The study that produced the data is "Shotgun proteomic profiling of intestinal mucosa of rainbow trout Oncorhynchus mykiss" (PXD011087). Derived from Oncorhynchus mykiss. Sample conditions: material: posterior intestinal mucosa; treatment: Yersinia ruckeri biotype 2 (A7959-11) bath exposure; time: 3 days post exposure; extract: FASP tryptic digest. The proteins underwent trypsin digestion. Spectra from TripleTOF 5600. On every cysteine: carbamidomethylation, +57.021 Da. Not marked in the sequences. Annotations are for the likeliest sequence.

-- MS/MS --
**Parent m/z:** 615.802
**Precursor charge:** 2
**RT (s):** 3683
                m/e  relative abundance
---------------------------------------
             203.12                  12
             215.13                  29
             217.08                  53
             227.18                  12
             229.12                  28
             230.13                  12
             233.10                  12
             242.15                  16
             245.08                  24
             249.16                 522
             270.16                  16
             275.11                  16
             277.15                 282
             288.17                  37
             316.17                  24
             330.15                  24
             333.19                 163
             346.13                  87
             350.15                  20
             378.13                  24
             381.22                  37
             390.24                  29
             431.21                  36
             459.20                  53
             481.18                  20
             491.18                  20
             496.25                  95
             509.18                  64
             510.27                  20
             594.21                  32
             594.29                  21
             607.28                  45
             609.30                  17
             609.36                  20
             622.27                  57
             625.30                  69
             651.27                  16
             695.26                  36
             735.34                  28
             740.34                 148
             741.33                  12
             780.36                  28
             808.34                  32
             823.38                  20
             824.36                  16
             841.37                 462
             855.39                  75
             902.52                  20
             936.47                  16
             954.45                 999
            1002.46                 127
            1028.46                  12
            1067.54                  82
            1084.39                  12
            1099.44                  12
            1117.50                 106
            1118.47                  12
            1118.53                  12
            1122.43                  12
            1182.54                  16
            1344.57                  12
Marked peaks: 333.19 y2 +WK; 496.25 y3 +Y; 625.30 y4 +E; 841.37 y6 +TD; 954.45 y7 +I; 1067.54 y8 +L; 277.15 b2 +YL; 390.24 b3 +I; 735.34 b6 +TDE; 316.17 y2-NH3; 607.28 y4-H2O; 824.36 y6-NH3; 249.16 a2; 245.08 int(DE); 350.15 int(YW); 594.21 int(DEYW)
Top candidate: YLITDEYWK
Certainty: 0.99
Other contenders: none
Elemental formula: C60H83N11O17
Calculated mass: 1229.5968 Da
Explained intensity: 66%
Cleavages seen: 6 of 8
Precursor neutral mass: 1229.589 Da